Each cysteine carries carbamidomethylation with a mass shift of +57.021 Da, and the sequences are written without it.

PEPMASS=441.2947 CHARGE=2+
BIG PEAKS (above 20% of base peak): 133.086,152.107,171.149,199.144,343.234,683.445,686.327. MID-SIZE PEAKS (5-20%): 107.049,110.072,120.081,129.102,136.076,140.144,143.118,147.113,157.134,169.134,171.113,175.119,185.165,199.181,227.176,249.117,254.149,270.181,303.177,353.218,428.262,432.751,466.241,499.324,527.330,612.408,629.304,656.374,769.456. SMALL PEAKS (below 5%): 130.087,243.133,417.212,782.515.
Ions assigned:
y_1-H2O 129.102
y_1-NH3 130.087
y_1 147.113
a_2 171.149
b_2 199.144
b_3 270.181
y_2 343.234
internal GVK[Crotonyl] 353.218
y_4 499.324
y_5 612.408
y_6 683.445
y_7 782.515
Putative peptide: VVALGVK[Crotonyl]K - 0.99
Calculated monoisotopic mass: 880.5746 Da; Bonds covered: 6 of 7; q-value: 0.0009; From protein: Multiphosphoryl transfer protein (fruB, P69812); Residues: 337-344; Observed mass: 880.575 Da

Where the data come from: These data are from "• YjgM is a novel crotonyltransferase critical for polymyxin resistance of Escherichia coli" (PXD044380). The sample analysed here came from Escherichia coli. Whole-cell protein digested with trypsin; crotonyl-lysine peptides enriched with anti-crotonyl resin; nanoLC on a 15 cm C18 column with a 40 min gradient; NSI Q Exactive Plus MS/MS. Sample conditions: material: whole-cell protein; genotype: wild type; extract: crotonyl-lysine peptide enrichment. Digestion enzyme: trypsin. Ions fragmented via HCD.